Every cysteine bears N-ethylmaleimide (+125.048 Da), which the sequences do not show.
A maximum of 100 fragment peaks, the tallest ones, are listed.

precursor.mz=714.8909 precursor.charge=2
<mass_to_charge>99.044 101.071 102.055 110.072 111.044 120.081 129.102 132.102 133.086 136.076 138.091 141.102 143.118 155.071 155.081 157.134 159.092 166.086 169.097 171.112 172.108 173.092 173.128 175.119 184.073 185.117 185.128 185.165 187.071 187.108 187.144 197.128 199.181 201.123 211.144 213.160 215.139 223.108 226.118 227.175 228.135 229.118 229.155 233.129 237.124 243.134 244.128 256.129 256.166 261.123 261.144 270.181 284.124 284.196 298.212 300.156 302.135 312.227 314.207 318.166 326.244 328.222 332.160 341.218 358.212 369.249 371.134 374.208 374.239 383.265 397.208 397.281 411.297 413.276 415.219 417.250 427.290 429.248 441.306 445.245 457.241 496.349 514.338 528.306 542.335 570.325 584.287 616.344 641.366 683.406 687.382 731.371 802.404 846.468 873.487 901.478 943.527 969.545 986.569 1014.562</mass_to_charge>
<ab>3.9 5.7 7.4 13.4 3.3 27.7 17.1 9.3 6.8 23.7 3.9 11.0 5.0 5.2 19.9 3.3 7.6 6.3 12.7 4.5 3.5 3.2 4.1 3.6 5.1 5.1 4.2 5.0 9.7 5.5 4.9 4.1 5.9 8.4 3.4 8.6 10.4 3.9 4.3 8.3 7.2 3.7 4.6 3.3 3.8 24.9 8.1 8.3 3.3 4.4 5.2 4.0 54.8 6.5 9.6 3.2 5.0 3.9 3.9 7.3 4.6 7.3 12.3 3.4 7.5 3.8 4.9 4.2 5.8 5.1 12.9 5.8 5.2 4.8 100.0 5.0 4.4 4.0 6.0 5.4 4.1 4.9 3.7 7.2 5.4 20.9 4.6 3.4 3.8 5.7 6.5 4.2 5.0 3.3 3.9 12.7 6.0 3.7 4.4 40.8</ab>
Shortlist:
* APYIK[GG]DVLPGEL 99%
PTMs: a diglycine remnant of ubiquitin on K5
Molecular formula: C66H105N15O20
Theoretical neutral mass: 1427.7660 Da
Intensity explained: 48%
Bonds covered: 10 of 11
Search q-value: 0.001
Species: Caenorhabditis elegans
Measured neutral mass: 1427.767 Da
Residues whose order the peaks leave open: A1-P2
Annotation: immonium E = 102.055, y1 = 132.102, immonium Y = 136.076, a2 = 141.102, b2 = 169.097, y2-H2O = 243.134, y2 = 261.144, internal PGE = 284.124, y3-H2O = 300.156, y3 = 318.166, b3 = 332.160, internal PYI = 374.208, y4-H2O = 397.208, y4 = 415.219, a4 = 417.250, b4 = 445.245, internal K[GG]DV = 457.241, y5 = 528.306, internal IK[GG]DV = 570.325, internal PYIK[GG] = 616.344, b5 = 687.382, internal PYIK[GG]D = 731.371, b6 = 802.404, a7 = 873.487, b7 = 901.478, a8 = 986.569, b8 = 1014.562

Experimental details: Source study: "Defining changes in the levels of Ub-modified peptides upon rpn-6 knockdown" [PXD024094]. The sample analysed here came from Caenorhabditis elegans. Digestion enzyme: trypsin. Run on Q Exactive HF, fragmented with HCD.